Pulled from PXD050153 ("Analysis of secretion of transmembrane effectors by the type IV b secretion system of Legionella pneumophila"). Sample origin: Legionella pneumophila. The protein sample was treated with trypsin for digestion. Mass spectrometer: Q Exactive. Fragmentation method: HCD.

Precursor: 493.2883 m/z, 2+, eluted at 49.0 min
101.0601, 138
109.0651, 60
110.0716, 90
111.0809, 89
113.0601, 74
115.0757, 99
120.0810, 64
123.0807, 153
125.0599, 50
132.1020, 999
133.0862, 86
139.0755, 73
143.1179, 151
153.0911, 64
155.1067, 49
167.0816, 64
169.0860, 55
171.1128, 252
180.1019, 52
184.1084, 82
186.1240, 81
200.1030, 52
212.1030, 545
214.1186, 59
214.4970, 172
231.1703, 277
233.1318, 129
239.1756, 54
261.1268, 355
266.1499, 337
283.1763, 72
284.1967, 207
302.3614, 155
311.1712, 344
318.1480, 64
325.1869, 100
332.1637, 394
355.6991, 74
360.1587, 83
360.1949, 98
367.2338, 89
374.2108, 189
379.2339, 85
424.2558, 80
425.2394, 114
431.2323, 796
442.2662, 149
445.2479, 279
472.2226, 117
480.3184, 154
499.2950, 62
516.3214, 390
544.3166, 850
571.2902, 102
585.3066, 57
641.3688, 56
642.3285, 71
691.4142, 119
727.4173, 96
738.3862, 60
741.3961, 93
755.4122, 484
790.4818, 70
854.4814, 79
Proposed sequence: VAIM[Oxidation]LPNVL (0.90)
Theoretical neutral mass: 984.5678 Da
Precursor error: -5.8 ppm
Explained intensity: 74%
Observed mass: 984.562 Da
Cleavage: one end was not made by the enzyme
Assignments:
132.1020,y1
143.1179,a2
171.1128,b2
184.1084,int(PN-CO)
186.1240,int(NV-CO)
212.1030,int(PN)
214.1186,int(NV)
231.1703,y2
233.1318,int(IM[Oxidation]-CO)
261.1268,int(IM[Oxidation])
284.1967,b3
311.1712,int(PNV)
325.1869,int(LPN)
332.1637,int(AIM[Oxidation])
367.2338,b4-CH4SO
374.2108,int(IM[Oxidation]L)
424.2558,y4-H2O
425.2394,y4-NH3
431.2323,b4
442.2662,y4
445.2479,int(AIM[Oxidation]L)
472.2226,int(M[Oxidation]LPN)
480.3184,b5-CH4SO
516.3214,a5
544.3166,b5
641.3688,b6
691.4142,b7-CH4SO
727.4173,a7
738.3862,b7-NH3
755.4122,b7
790.4818,b8-CH4SO
854.4814,b8